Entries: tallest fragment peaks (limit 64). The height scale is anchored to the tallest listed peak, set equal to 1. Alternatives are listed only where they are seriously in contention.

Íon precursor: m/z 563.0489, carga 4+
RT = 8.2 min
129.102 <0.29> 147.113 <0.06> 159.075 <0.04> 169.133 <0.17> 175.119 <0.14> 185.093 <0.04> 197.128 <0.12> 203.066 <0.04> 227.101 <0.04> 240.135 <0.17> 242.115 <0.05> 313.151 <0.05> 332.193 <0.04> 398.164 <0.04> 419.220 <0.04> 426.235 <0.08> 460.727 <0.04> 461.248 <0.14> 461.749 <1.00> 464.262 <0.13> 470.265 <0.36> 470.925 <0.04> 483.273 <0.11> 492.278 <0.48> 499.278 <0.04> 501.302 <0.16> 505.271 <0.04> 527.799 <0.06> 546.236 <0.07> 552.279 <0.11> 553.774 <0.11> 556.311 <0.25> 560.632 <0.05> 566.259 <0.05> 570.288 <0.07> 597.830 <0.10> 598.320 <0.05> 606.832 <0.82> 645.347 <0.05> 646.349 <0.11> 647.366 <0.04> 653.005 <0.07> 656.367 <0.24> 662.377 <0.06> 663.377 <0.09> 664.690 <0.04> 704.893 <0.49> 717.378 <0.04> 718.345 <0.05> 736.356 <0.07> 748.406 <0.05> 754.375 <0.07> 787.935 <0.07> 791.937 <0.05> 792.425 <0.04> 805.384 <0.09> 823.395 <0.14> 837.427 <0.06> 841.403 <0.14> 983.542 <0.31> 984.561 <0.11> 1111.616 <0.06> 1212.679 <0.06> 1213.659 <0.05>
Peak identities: [(147.113, "y1"), (501.302, "y4"), (983.542, "y8"), (492.278, "y8²⁺"), (527.799, "y9²⁺"), (1111.616, "y10"), (556.311, "y10²⁺"), (606.832, "y11²⁺"), (656.367, "y12²⁺"), (704.893, "y13²⁺"), (470.265, "y13³⁺"), (748.406, "y14²⁺"), (499.278, "y14³⁺"), (791.937, "y15²⁺"), (560.632, "y16³⁺"), (664.690, "y20³⁺"), (426.235, "b4"), (570.288, "b6"), (754.375, "b8"), (841.403, "b9"), (129.102, "y1-H2O"), (483.273, "y8-H2O²⁺"), (597.830, "y11-H2O²⁺"), (598.320, "y11-NH3²⁺"), (647.366, "y12-H2O²⁺"), (240.135, "b2-H2O"), (552.279, "b6-H2O"), (736.356, "b8-H2O"), (823.395, "b9-H2O"), (460.727, "b10-H2O²⁺"), (159.075, "int AS"), (169.133, "int PV-CO"), (185.093, "int PS"), (197.128, "int PV"), (227.101, "int PE"), (242.115, "int SGP"), (313.151, "int PASG")]
Top candidate: EKPASGPSSPVTGAPEQKPEKK (firm)
PTMs: none
Formula: C97H161N27O34
Precursor mass error: -1.5 ppm
Matched intensity: 66%
Cleavages seen: 13 of 21
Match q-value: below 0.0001
Organism: Akkermansia muciniphila
Stretches of unproven order: E1-K2, P3-A4, S5-G6, P15-K18, P19-K21

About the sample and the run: Taxon: Akkermansia muciniphila ATCC BAA-835. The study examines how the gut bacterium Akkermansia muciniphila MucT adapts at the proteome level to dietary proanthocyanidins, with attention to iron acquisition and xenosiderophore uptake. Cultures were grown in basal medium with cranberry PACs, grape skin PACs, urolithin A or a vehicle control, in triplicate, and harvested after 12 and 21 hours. Conditions of this sample: strain: MucT (ATCC BAA-835); material: cells; medium: basal medium; treatment: vehicle control; time: 21 h. Digestion of the proteins employed trypsin. Data were collected with HCD fragmentation on Orbitrap Exploris 480.